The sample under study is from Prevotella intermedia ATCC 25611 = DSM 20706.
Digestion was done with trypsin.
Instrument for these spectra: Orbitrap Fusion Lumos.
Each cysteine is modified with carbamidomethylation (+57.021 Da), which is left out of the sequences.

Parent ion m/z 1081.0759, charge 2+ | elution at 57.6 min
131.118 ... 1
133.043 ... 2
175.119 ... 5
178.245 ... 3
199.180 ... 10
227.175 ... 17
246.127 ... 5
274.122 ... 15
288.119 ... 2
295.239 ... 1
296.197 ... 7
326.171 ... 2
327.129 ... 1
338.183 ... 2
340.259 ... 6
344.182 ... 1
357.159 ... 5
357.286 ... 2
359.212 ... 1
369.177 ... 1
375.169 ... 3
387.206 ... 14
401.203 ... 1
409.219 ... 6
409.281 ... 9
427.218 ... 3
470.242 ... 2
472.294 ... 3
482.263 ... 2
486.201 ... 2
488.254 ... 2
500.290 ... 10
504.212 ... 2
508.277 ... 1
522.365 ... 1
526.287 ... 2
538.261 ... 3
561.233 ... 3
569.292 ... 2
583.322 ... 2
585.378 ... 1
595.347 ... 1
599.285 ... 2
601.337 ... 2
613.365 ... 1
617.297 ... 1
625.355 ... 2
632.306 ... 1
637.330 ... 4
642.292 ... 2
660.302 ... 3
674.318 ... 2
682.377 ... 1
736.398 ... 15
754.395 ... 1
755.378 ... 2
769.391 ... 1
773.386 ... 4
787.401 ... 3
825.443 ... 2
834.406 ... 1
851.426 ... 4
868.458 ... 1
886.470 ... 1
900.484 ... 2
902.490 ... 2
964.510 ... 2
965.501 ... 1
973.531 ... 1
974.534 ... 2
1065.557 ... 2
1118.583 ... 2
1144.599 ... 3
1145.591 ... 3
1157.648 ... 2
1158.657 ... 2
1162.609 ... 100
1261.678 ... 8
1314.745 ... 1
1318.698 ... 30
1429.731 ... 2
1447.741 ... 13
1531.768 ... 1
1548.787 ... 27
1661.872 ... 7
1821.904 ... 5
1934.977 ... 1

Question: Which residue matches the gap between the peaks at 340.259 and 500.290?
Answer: The gap comes to 160.031. The residue that fits is cysteine (C) with carbamidomethylation, residue mass 160.031.

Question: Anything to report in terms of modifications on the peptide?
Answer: Modifications to report: none.

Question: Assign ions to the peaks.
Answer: [(133.043, "imm. C(cam)"), (175.119, "y1"), (199.180, "a2"), (227.175, "b2"), (246.127, "internal-IC-CO"), (274.122, "internal-IC"), (288.119, "internal-TEG"), (326.171, "internal-ITE-H2O"), (338.183, "y2"), (340.259, "b3"), (344.182, "internal-ITE"), (357.159, "internal-CIT-H2O"), (375.169, "internal-CIT"), (387.206, "internal-IIC"), (401.203, "internal-ITEG"), (409.219, "y3"), (427.218, "internal-PTLD"), (472.294, "a4"), (488.254, "internal-ICIT"), (500.290, "b4"), (504.212, "internal-CITE"), (526.287, "internal-PTLDV"), (538.261, "y4"), (625.355, "internal-PTLDVV"), (637.330, "y5"), (736.398, "y6"), (834.406, "y7-NH3"), (851.426, "y7"), (900.484, "b8"), (964.510, "y8"), (1065.557, "y9"), (1144.599, "y10-H2O"), (1145.591, "y10-NH3"), (1162.609, "y10"), (1261.678, "y11"), (1318.698, "y12"), (1429.731, "y13-H2O"), (1447.741, "y13"), (1531.768, "y14-NH3"), (1548.787, "y14"), (1661.872, "y15"), (1821.904, "y16"), (1934.977, "y17")]

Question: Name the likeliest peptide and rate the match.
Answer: LIICITEGVPTLDVVEAYR
Confidence: 0.99
Next best: none found

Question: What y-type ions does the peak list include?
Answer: y1, y2, y3, y4, y5, y6, y7, y8, y9, y10, y11, y12, y13, y14, y15, y16 and y17.

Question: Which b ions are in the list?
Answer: b2, b3, b4 and b8.

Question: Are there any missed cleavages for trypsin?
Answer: It has none.

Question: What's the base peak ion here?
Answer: At m/z 1162.609: y10, corresponding to the last 10 residues (PTLDVVEAYR), charge 1+.